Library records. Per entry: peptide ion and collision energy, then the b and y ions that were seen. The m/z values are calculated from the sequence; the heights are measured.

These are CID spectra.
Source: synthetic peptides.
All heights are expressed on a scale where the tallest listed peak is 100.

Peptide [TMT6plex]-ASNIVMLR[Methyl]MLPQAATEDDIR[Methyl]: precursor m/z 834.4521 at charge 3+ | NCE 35
1101.074|100.00 (y19 2+)
302.219|13.00 (y2)
1043.055|9.00 (b17 2+)
1129.548|4.00 (y10)
687.340|3.00 (y12 2+)
714.435|3.00 (b5)
799.460|3.00 (b12 2+)
870.497|3.00 (b14 2+)
985.542|3.00 (b16 2+)
1373.673|3.00 (y12)
417.246|2.00 (y3)
615.366|2.00 (b4)
686.904|2.00 (b10 2+)
845.475|2.00 (b6)
1372.801|2.00 (b10)
502.282|1.00 (b3)
564.842|1.00 (b8 2+)
621.820|1.00 (y11 2+)
630.362|1.00 (b9 2+)
958.559|1.00 (b7)
1242.632|1.00 (y11)

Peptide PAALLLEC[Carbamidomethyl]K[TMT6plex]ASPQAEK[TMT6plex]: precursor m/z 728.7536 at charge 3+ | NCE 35
692.397|100.00 (b11 2+)
801.467|58.01 (y5)
708.429|27.00 (b7)
648.881|26.00 (b10 2+)
401.237|13.00 (y5 2+)
803.437|12.00 (y10 2+)
859.979|12.00 (y11 2+)
888.499|12.00 (y6)
376.276|6.00 (y1)
576.355|6.00 (y3)
613.362|6.00 (b9 2+)
1383.787|6.00 (b11)
466.302|5.00 (b5)
505.318|5.00 (y2)
579.386|5.00 (b6)
658.901|5.00 (y8 2+)
804.953|5.00 (b13 2+)
704.414|4.00 (y4)
840.471|4.00 (b14 2+)
738.916|3.00 (y9 2+)
904.993|3.00 (b15 2+)
916.521|3.00 (y12 2+)
959.536|3.00 (y7)
240.134|2.00 (b3)
353.218|2.00 (b4)
444.753|2.00 (y6 2+)
868.460|2.00 (b8)
1008.582|2.00 (y14 2+)
740.923|1.00 (b12 2+)
1296.755|1.00 (b10)

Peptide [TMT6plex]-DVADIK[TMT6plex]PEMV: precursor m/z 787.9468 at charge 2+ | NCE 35
729.407|100.00 (b9 2+)
630.330|81.98 (b4)
663.887|66.02 (b8 2+)
550.839|62.99 (b6 2+)
945.564|50.00 (y6)
743.414|22.00 (b5)
345.197|18.99 (b1)
515.303|18.01 (b3)
444.266|16.00 (b2)
1100.672|16.00 (b6)
832.480|12.00 (y5)
1131.628|12.00 (y8)
1060.591|11.00 (y7)
530.799|9.00 (y7 2+)
416.744|8.00 (y5 2+)
599.366|8.00 (b7 2+)
1230.697|7.00 (y9)
473.286|6.00 (y6 2+)
475.222|6.00 (y4)
566.318|3.00 (y8 2+)
615.852|3.00 (y9 2+)
249.127|2.00 (y2)

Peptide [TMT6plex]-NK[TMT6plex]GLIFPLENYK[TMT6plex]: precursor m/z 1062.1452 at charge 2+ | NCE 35
992.561|100.00 (y6)
984.661|95.02 (b5)
1131.729|85.99 (b6)
1139.630|73.00 (y7)
871.577|46.00 (b4)
653.382|37.99 (y3)
1470.908|37.01 (b9)
1252.714|27.00 (y8)
1422.819|26.00 (y10)
890.542|20.00 (y11 2+)
701.471|17.00 (b2)
1748.015|16.00 (b11)
782.425|15.00 (y4)
376.276|14.00 (y1)
539.339|14.00 (y2)
758.492|14.00 (b3)
1584.951|14.00 (b10)
1341.866|12.00 (b8)
874.511|10.00 (b11 2+)
792.979|6.00 (b10 2+)
1365.798|6.00 (y9)
895.509|5.00 (y5)
1780.077|5.00 (y11)
566.368|4.00 (b6 2+)
735.958|3.00 (b9 2+)
344.213|2.00 (b1)
671.437|2.00 (b8 2+)
1228.782|2.00 (b7)
614.895|1.00 (b7 2+)

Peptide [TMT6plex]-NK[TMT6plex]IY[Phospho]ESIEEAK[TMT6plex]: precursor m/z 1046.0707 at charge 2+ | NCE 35
905.514|100.00 (y6)
576.355|91.99 (y3)
447.313|91.02 (y2)
1644.829|77.00 (b9)
1515.786|72.02 (b8)
1186.627|71.00 (b5)
814.555|70.02 (b3)
701.471|68.02 (b2)
376.276|60.01 (y1)
705.398|54.00 (y4)
1277.586|52.00 (y8)
1390.670|49.00 (y9)
1715.866|41.99 (b10)
818.482|39.99 (y5)
874.468|39.99 (y10 2+)
858.437|29.00 (b10 2+)
1386.743|26.00 (b7)
1747.928|14.00 (y10)
1034.557|12.00 (y7)
758.397|11.00 (b8 2+)
822.918|11.00 (b9 2+)
1057.585|11.00 (b4)
344.213|6.00 (b1)
1273.659|5.00 (b6)
693.875|3.00 (b7 2+)
639.297|2.00 (y8 2+)

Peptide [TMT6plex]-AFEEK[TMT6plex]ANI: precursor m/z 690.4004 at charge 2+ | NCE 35
624.853|100.00 (b7 2+)
567.832|23.00 (b6 2+)
532.313|20.00 (b5 2+)
577.318|18.01 (b3)
674.440|15.00 (y4)
803.482|15.00 (y5)
1079.593|15.00 (y7)
706.361|11.00 (b4)
301.207|10.00 (b1)
932.525|8.00 (y6)
448.276|7.00 (b2)
1134.656|1.00 (b6)

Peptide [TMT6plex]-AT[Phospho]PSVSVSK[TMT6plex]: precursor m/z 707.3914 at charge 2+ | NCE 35
932.561|100.00 (y7)
649.408|17.00 (y4)
482.221|15.00 (b2)
463.308|3.00 (y2)
748.477|3.00 (y5)
301.207|2.00 (b1)
562.376|2.00 (y3)
666.306|2.00 (b4)
376.276|1.00 (y1)

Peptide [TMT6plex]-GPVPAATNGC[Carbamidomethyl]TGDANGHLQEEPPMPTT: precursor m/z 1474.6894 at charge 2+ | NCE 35
1153.537|100.00 (b21 2+)
643.312|95.02 (y6)
1316.110|63.77 (b24 2+)
1427.679|57.52 (b13)
1806.839|17.50 (b17)
1919.923|17.50 (b18)
960.465|16.25 (b18 2+)
1089.016|16.25 (b20 2+)
1154.583|16.25 (b10)
1202.063|15.00 (b22 2+)
1024.495|13.75 (b19 2+)
1521.700|13.75 (y14)
1612.759|12.50 (b15)
937.530|11.25 (b8)
483.313|10.00 (b3)
651.403|10.00 (b5)
1415.160|10.00 (b26 2+)
903.923|8.75 (b17 2+)
1250.590|8.75 (b23 2+)
1669.780|8.75 (b16)
1331.597|7.50 (y26 2+)
1336.620|7.50 (y12)
1255.630|6.25 (b11)
1498.716|6.25 (b14)
722.440|5.00 (b6)
1279.599|5.00 (y11)
1693.749|5.00 (y16)
823.488|3.75 (b7)
994.552|3.75 (b9)
1029.456|3.75 (y9)
1063.449|3.75 (y20 2+)
1312.652|3.75 (b12)
1450.663|3.75 (y13)
449.206|2.50 (y4)
1794.796|2.50 (y17)
1954.827|2.50 (y18)
772.355|1.25 (y7)
897.902|1.25 (y17 2+)
1006.428|1.25 (y19 2+)
1142.540|1.25 (y10)
1185.010|1.25 (y23 2+)
1233.537|1.25 (y24 2+)
1364.636|1.25 (b25 2+)

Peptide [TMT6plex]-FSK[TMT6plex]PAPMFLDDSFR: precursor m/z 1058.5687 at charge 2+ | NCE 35
1295.609|100.00 (y11)
821.529|62.01 (b3)
1592.891|46.00 (b10)
409.219|43.99 (y3)
524.246|43.99 (y4)
989.618|35.01 (b5)
1707.918|35.01 (b11)
1127.519|30.00 (y9)
870.453|24.00 (y13 2+)
854.463|17.00 (b11 2+)
971.513|16.00 (b13 2+)
796.949|12.00 (b10 2+)
1739.899|12.00 (y13)
377.239|10.00 (b1)
899.426|9.00 (y7)
826.937|8.00 (y12 2+)
897.979|7.00 (b12 2+)
1217.712|7.00 (b7)
464.271|6.00 (b2)
609.359|6.00 (b7 2+)
682.894|6.00 (b8 2+)
1477.864|6.00 (b9)
1942.018|6.00 (b13)
639.273|5.00 (y5)
739.436|5.00 (b9 2+)
752.357|5.00 (y6)
918.581|5.00 (b4)
1030.466|5.00 (y8)
1198.556|5.00 (y10)
1364.780|5.00 (b8)
1652.867|3.00 (y12)
1086.671|2.00 (b6)
1794.950|2.00 (b12)
322.187|1.00 (y2)
515.737|1.00 (y8 2+)

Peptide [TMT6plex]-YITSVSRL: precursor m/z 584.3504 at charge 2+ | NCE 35
518.803|100.00 (b7 2+)
775.467|87.01 (y7)
662.383|54.98 (y6)
393.234|48.00 (b1)
793.466|48.00 (b5)
506.318|42.99 (b2)
694.397|41.99 (b4)
880.498|31.01 (b6)
561.336|21.00 (y5)
607.365|18.99 (b3)
474.303|7.00 (y4)
375.235|4.00 (y3)
388.237|3.00 (y7 2+)
288.203|2.00 (y2)

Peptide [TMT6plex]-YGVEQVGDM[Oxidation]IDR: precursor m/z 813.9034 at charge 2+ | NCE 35
1077.541|100.00 (b8)
550.265|47.00 (y4)
1078.483|45.00 (y9)
1452.688|35.01 (b11)
678.366|33.01 (b4)
905.493|28.00 (b6)
549.323|17.00 (b3)
806.425|14.00 (b5)
393.234|13.00 (b1)
1234.573|13.00 (y11)
949.441|10.00 (y8)
450.255|9.00 (b2)
722.314|9.00 (y6)
962.514|6.00 (b7)
1224.577|4.00 (b9)
403.230|3.00 (y3)
821.382|3.00 (y7)
1177.552|3.00 (y10)
1337.661|3.00 (b10)
665.292|2.00 (y5)
290.146|1.00 (y2)
539.745|1.00 (y9 2+)

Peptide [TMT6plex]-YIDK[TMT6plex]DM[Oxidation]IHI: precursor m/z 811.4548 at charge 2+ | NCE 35
745.908|100.00 (b8 2+)
621.345|56.01 (b3)
1093.629|31.01 (b5)
1001.565|24.00 (y6)
529.280|14.00 (y4)
547.318|14.00 (b5 2+)
677.378|13.00 (b7 2+)
1353.749|9.00 (b7)
269.161|8.00 (y2)
393.234|6.00 (b1)
644.307|6.00 (y5)
506.318|4.00 (b2)
978.602|4.00 (b4)
1116.592|4.00 (y7)
1240.665|3.00 (b6)
382.245|2.00 (y3)
1229.676|2.00 (y8)
489.805|1.00 (b4 2+)
615.342|1.00 (y8 2+)

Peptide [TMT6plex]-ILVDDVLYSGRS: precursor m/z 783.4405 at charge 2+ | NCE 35
670.434|100.00 (b4)
896.447|87.01 (y8)
1223.627|64.01 (y11)
730.919|54.98 (b11 2+)
456.338|42.99 (b2)
343.254|38.99 (b1)
997.613|37.99 (b7)
1110.543|34.01 (y10)
1011.474|33.01 (y9)
884.529|32.01 (b6)
555.407|25.00 (b3)
1160.676|14.00 (b8)
682.352|13.00 (y6)
569.268|12.00 (y5)
785.461|12.00 (b5)
406.204|5.00 (y4)
319.172|3.00 (y3)
1247.708|3.00 (b9)
1304.730|2.00 (b10)
448.727|1.00 (y8 2+)

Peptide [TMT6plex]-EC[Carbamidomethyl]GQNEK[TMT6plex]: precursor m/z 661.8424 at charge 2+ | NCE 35
947.409|100.00 (b6)
964.472|95.02 (y6)
376.276|83.98 (y1)
359.213|50.00 (b1)
619.361|49.00 (y3)
804.441|46.00 (y5)
519.243|34.01 (b2)
818.366|31.01 (b5)
505.318|30.00 (y2)
704.323|25.00 (b4)
576.265|15.00 (b3)
747.420|9.00 (y4)
482.740|2.00 (y6 2+)